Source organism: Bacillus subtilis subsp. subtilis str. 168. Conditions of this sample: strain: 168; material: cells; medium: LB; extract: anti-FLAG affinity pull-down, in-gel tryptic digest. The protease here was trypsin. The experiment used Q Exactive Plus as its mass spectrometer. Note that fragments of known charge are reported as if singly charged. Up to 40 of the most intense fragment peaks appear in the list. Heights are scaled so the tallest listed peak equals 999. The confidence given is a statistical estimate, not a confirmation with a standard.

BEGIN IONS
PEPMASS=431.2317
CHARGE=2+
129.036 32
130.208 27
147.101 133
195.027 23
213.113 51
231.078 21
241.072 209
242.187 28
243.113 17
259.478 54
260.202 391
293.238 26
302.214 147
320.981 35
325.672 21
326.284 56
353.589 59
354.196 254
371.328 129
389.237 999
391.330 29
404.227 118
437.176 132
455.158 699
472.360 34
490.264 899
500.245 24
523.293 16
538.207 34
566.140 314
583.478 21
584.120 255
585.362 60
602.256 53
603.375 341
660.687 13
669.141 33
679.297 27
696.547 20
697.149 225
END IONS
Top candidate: EELTEIK - 0.95
PTMs: none | Elemental formula: C37H64N8O15 | Calculated mass: 860.4491 Da | Error: -0.3 ppm | Intensity explained: 31% | Cleavages seen: 3 of 6 | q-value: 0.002 | Protein: DNA gyrase subunit A (gyrA, P05653) | Order taken from the database: L3-T4, I6-K7
Fragment annotation: y2-H2O at 242.19; y2 at 260.20; y3 at 389.24; y5-H2O at 585.36; b5 at 602.26; y5 at 603.38